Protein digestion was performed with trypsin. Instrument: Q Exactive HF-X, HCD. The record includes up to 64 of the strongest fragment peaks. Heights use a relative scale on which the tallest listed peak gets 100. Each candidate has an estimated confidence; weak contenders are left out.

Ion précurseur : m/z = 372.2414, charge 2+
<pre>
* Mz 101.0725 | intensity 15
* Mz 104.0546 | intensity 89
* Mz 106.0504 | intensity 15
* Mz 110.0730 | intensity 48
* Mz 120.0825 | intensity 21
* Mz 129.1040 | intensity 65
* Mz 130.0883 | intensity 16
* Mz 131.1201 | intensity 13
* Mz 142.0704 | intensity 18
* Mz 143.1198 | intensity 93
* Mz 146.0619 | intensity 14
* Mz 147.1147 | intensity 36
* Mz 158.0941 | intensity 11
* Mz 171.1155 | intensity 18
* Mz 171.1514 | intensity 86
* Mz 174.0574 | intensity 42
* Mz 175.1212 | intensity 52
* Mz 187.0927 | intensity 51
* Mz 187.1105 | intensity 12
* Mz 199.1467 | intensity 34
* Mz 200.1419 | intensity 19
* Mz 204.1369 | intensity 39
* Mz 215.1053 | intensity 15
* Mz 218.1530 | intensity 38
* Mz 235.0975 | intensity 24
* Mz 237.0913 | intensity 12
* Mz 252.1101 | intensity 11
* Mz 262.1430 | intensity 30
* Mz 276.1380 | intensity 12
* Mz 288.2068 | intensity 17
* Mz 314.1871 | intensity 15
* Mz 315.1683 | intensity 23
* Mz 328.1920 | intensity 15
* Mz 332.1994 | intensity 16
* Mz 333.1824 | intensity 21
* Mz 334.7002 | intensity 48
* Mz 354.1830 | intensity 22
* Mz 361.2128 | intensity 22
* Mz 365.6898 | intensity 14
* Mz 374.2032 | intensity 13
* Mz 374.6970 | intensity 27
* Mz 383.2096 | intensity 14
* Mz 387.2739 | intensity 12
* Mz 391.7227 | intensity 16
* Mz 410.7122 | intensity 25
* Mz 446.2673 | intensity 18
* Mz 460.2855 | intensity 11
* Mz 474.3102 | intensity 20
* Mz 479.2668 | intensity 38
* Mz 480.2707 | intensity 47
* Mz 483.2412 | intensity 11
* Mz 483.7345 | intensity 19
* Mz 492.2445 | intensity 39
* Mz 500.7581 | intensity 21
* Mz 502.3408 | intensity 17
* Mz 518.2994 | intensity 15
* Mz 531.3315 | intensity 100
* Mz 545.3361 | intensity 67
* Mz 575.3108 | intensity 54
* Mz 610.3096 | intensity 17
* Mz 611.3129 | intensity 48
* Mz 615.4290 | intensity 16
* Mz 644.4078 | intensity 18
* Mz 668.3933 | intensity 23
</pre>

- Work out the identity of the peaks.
    129.10 y1-H2O
  130.09 y1-NH3
  147.11 y1
  171.15 a2
  199.15 b2
  200.14 y2-H2O
  218.15 y2
  315.17 y3-H2O
  333.18 y3
  446.27 y4
  545.34 y5
  644.41 y6

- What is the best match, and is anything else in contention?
  - VVVIDAK (confidence 99%)